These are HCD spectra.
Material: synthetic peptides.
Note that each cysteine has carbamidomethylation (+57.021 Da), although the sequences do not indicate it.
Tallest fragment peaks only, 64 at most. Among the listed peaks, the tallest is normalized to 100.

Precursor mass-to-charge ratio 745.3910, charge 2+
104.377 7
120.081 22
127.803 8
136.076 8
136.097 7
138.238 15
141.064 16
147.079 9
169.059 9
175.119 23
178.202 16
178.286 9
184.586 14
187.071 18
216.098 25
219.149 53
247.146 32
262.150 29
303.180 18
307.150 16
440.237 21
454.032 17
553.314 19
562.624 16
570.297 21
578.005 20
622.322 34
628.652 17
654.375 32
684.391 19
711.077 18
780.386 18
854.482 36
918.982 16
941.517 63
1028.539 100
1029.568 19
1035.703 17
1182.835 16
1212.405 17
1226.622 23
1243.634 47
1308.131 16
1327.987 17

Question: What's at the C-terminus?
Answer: R (arginine).

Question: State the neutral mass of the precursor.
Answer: Take the m/z, subtract 1.00728, multiply what remains by 2, and you get 1488.767 Da.

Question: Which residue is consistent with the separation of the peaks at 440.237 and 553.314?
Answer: The distance between the peaks is 113.077, which fits the residue mass of leucine or isoleucine (L/I), 113.084.

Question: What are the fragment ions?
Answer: {"y1": 175.119, "y2": 303.180, "y3": 440.237, "y4": 553.314, "y5": 654.375, "y7": 854.482, "y8": 941.517, "y9": 1028.539, "y11": 1243.634, "y11²⁺": 622.322, "b2": 247.146, "y10-NH3²⁺": 570.297, "y11-NH3": 1226.622, "a2": 219.149, "SQ internal": 216.098, "immonium F": 120.081}

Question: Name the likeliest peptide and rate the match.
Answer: VFSQSSSLTLHQR
Certainty: 0.99
Lower-ranked matches: none close

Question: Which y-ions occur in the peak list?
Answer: y1, y2, y3, y4, y5, y7, y8, y9 and y11.

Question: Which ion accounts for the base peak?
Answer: The annotation at m/z 1028.539 is y9, which stands for the last 9 residues (SSSLTLHQR), charge 1+.

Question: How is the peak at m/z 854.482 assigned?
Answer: Assignment for m/z 854.482: y7, i.e. the last 7 residues (SLTLHQR), charge 1+.

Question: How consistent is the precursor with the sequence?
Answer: The m/z should be 745.3915 in theory, so the error is -0.7 ppm.